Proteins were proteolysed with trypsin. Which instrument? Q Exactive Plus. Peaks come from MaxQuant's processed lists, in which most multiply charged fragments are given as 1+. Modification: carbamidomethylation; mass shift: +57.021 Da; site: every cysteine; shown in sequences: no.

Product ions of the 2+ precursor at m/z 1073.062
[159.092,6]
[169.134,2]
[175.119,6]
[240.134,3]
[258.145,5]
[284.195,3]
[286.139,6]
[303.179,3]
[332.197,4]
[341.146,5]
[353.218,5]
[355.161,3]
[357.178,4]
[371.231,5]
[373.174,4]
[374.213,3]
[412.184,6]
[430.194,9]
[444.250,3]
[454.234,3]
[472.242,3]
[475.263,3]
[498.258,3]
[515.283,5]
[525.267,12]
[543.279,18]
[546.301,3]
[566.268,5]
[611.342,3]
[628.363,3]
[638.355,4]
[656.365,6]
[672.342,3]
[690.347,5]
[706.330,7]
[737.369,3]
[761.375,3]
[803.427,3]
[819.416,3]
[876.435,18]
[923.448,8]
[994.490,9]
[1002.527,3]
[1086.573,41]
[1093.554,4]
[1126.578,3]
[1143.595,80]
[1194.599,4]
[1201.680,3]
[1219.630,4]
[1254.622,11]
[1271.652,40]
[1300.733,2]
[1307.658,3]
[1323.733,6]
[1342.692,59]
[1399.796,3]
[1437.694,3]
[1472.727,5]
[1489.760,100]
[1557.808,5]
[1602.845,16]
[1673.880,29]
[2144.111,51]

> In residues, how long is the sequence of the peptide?
Peptide length = 22 residues.

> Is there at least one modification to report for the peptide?
None to report.

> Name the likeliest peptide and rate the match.
- IGDSVAIFAQGPIGLCATAGAR [0.99]

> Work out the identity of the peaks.
175.119 [y1+]; 258.145 [a3+]; 284.195 [int. VAI]; 286.139 [b3+]; 303.179 [y3+]; 332.197 [int. AIF]; 355.161 [b4-H2O+]; 371.231 [int. SVAI]; 373.174 [b4+]; 374.213 [y4+]; 454.234 [b5-H2O+]; 472.242 [b5+]; 475.263 [y5+]; 515.283 [a6+]; 525.267 [b6-H2O+]; 543.279 [b6+]; 546.301 [y6+]; 628.363 [a7+]; 638.355 [b7-H2O+]; 656.365 [b7+]; 706.330 [y7+]; 803.427 [b8+]; 819.416 [y8+]; 876.435 [y9+]; 1002.527 [b10+]; 1086.573 [y11+]; 1126.578 [y12-NH3+]; 1143.595 [y12+]; 1254.622 [y13-NH3+]; 1271.652 [y13+]; 1342.692 [y14+]; 1472.727 [y15-NH3+]; 1489.760 [y15+]; 1602.845 [y16+]; 1673.880 [y17+]

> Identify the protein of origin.
NAD(P)-dependent alcohol dehydrogenase (ALP65_01701, A0A241XKT7), residues 183 to 204 (shared; other genes: 4).

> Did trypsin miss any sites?
No.

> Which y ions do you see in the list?
y1, y3, y4, y5, y6, y7, y8, y9, y11, y12, y13, y14, y15, y16 and y17.

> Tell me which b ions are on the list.
b3, b4, b5, b6, b7, b8 and b10.